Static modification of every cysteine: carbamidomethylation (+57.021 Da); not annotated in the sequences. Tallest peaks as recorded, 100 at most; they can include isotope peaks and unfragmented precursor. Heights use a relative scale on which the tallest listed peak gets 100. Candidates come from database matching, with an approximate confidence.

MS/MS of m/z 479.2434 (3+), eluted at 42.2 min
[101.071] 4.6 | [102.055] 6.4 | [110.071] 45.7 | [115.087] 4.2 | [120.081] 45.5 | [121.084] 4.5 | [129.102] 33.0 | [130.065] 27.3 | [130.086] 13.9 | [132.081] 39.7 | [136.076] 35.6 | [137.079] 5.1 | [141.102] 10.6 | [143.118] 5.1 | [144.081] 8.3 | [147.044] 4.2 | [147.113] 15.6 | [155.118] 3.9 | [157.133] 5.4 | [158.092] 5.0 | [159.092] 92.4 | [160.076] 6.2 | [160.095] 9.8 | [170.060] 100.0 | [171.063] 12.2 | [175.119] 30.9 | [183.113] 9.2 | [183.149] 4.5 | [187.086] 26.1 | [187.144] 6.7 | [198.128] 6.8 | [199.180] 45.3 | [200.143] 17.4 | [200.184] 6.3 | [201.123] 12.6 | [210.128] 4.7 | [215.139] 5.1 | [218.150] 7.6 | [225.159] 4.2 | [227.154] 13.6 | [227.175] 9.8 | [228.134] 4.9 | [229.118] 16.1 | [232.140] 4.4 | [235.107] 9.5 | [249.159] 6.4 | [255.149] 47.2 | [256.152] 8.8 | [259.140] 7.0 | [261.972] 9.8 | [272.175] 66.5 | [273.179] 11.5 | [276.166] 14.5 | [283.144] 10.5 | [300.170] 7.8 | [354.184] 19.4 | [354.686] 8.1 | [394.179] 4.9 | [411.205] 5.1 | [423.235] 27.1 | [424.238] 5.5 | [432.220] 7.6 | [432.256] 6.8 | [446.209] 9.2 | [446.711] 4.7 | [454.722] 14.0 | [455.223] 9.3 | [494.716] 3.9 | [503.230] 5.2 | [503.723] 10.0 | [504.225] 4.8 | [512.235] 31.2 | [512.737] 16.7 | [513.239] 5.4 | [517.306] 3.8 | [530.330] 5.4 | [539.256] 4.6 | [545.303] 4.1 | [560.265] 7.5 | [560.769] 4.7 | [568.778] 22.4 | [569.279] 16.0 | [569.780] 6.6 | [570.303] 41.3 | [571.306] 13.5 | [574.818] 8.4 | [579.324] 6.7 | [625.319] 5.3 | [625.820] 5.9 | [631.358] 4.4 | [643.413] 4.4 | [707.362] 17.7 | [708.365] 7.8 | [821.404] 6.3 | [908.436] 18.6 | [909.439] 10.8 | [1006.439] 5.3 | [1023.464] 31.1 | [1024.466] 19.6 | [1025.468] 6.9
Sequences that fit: {"WIIN[+0.9840]SNHFFTR": "secure, 99%"}
Elemental formula: C68H94N18O17; Error: +2.7 ppm; Explained intensity: 58%; Bonds covered: 10 of 10; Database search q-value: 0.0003; Protein's organism: Coprothermobacter proteolyticus; Measured neutral mass: 1434.708 Da
What each peak is:
- y1 +R, 175.119
- y2 +T, 276.166
- y3 +F, 423.235
- y4 +F, 570.303
- y5 +H, 707.362
- y5++, 354.184
- y6 +N, 821.404
- y6++, 411.205
- y7 +S, 908.436
- y7++, 454.722
- y8 +N[+0.9840], 1023.464
- y8++, 512.235
- y9++ +I, 568.778
- y10++ +I, 625.319
- b2 +WI, 300.170
- y1-NH3, 158.092
- y2-NH3, 259.140
- y7-NH3++, 446.209
- y8-NH3, 1006.439
- y8-H2O++, 503.230
- y8-NH3++, 503.723
- y9-NH3++, 560.265
- a2, 272.175
- int. II-CO, 199.180
- int. IN[+0.9840]-CO, 201.123
- int. II, 227.175
- int. IN[+0.9840], 229.118
- imm(H), 110.071
- imm(F), 120.081
- imm(W), 159.092
- imm(F) isotope, 121.084
- imm(W) isotope, 160.095
- int. II-CO isotope, 200.184
- a2 isotope, 273.179
- y5++ isotope, 354.686
- y3 isotope, 424.238
- y7-NH3++ isotope, 446.711
- y7++ isotope, 455.223
- y8-NH3++ isotope, 504.225
- y8++ isotope, 512.737
- y8++ 2nd isotope, 513.239
- y9-NH3++ isotope, 560.769
- y9++ isotope, 569.279
- y9++ 2nd isotope, 569.780
- y4 isotope, 571.306
- y10++ isotope, 625.820
- y5 isotope, 708.365
- y7 isotope, 909.439
- y8 isotope, 1024.466
- y8 2nd isotope, 1025.468

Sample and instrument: Sample details: organism: SEM1b microbial consortium (Ruminiclostridium thermocellum, Coprothermobacter proteolyticus, Methanothermobacter thermautotrophicus and others); material: cells from culture; medium: spruce cellulose medium; time: 23 h. Digest: trypsin. The measurements used Q Exactive as the mass spectrometer and HCD for fragmentation.